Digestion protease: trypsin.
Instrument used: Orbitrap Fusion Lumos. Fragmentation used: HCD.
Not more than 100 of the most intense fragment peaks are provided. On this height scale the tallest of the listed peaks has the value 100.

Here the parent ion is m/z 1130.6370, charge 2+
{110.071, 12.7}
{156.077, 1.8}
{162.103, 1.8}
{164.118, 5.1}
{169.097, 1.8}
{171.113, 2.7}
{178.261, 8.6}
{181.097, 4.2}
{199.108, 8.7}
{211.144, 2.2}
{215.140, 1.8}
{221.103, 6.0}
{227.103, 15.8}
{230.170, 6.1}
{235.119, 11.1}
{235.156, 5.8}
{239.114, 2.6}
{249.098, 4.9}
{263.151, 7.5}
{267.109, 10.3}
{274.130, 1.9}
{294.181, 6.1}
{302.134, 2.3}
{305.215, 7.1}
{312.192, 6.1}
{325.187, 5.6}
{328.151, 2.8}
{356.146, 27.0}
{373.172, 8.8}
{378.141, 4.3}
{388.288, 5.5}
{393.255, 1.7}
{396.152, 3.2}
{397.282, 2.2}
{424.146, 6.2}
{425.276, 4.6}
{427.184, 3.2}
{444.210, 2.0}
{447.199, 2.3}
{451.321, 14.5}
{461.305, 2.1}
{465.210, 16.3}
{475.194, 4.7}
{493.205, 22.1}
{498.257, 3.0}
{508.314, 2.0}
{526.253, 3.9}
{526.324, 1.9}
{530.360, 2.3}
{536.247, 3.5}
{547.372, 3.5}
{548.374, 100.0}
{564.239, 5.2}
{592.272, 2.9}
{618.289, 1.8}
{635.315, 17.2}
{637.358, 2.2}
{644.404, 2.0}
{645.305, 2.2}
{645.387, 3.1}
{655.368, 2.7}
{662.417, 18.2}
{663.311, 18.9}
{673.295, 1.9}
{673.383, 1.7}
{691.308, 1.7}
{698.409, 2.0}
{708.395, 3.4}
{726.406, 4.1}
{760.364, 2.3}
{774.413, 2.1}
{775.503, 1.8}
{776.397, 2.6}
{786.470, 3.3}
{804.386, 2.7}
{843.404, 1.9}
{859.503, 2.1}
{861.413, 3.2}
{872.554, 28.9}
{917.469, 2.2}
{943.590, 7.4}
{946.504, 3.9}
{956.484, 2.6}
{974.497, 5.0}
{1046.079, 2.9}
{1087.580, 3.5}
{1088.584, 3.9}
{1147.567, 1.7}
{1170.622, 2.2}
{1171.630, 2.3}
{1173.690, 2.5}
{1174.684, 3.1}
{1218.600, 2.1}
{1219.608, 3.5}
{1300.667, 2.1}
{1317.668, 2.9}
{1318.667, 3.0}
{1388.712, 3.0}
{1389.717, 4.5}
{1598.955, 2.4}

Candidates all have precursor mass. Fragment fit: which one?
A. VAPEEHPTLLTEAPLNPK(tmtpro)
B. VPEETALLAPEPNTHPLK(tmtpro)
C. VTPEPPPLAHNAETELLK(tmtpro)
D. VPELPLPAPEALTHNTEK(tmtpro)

Answer: A
Looking at matched b and y ions, we get 16 for A, 1 for B, 1 for C and 1 for D.

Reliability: near certain, 99%
Assigned peaks: 451.321 (y1), 548.374 (y2), 662.417 (y3), 775.503 (y4), 872.554 (y5), 943.590 (y6), 1173.690 (y8), 171.113 (b2), 526.253 (b5), 663.311 (b6), 760.364 (b7), 861.413 (b8), 974.497 (b9), 1087.580 (b10), 1317.668 (b12), 1388.712 (b13), 530.360 (y2-H2O), 644.404 (y3-H2O), 645.387 (y3-NH3), 859.503 (y13-NH3^2), 645.305 (b6-H2O), 843.404 (b8-H2O), 956.484 (b9-H2O), 1170.622 (b11-H2O), 498.257 (a5), 635.315 (a6), 946.504 (a9), 169.097 (internal-AP), 181.097 (internal-PT-H2O), 199.108 (internal-PT), 211.144 (internal-PL), 215.140 (internal-TL), 227.103 (internal-PE), 235.119 (internal-HP), 239.114 (internal-EH-CO), 249.098 (internal-EH-H2O), 267.109 (internal-EH), 294.181 (internal-PTL-H2O), 302.134 (internal-TEA), 312.192 (internal-PTL), 325.187 (internal-PLN), 356.146 (internal-PEE), 378.141 (internal-EEH-H2O), 396.152 (internal-EEH), 425.276 (internal-PTLL), 427.184 (internal-APEE), 465.210 (internal-EHPT), 493.205 (internal-PEEH), 526.324 (internal-PTLLT), 655.368 (internal-PTLLTE), 691.308 (internal-PEEHPT), 110.071 (immonium H), 305.215 (cleaved tag), 1088.584 (b10 iso1), 1171.630 (b11-H2O iso1), 1174.684 (y8 iso1), 1318.667 (b12 iso1), 1389.717 (b13 iso1)